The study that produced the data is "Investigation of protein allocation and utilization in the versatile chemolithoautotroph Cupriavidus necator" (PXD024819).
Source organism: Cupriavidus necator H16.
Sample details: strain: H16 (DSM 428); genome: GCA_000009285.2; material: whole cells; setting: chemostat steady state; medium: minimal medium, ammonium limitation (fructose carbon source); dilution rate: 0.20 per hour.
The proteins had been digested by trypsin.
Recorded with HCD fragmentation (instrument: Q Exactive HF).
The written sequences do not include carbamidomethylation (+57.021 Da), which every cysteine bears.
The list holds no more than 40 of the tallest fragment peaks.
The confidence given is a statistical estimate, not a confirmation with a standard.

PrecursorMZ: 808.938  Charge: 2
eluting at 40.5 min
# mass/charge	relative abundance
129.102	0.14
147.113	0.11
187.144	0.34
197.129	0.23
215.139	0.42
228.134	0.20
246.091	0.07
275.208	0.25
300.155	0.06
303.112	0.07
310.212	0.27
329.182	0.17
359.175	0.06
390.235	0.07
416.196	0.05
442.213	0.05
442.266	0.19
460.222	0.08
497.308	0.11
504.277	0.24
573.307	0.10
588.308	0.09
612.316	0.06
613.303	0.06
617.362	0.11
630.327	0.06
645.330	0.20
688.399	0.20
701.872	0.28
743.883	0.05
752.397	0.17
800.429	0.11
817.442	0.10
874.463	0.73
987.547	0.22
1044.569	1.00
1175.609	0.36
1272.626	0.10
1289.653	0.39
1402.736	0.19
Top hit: ITLNMGLGEAINDKK, very high, 99%
Modifications: none
Bond coverage: 14 of 14
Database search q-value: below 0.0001
Species: Cupriavidus necator
Measured neutral mass: 1615.861 Da
Residues the ladder does not order: none
Peak labels: 129.102 = y1-18 | 147.113 = y1 | 187.144 = a2 | 197.129 = b2-18 | 215.139 = b2 | 228.134 = int. LN | 246.091 = int. NM | 275.208 = y2 | 300.155 = int. LGE | 303.112 = int. NMG | 310.212 = b3-18 | 329.182 = int. TLN | 359.175 = int. LNM | 390.235 = y3 | 416.196 = int. LNMG | 442.266 = b4 | 460.222 = int. TLNM | 504.277 = y4 | 573.307 = b5 | 588.308 = y11^2 | 612.316 = b6-18 | 613.303 = b6-17 | 617.362 = y5 | 630.327 = b6 | 645.330 = y12^2 | 688.399 = y6 | 701.872 = y13^2 | 743.883 = y14-17^2 | 752.397 = y14^2 | 800.429 = b8 | 817.442 = y7 | 874.463 = y8 | 987.547 = y9 | 1044.569 = y10 | 1175.609 = y11 | 1272.626 = y12-17 | 1289.653 = y12 | 1402.736 = y13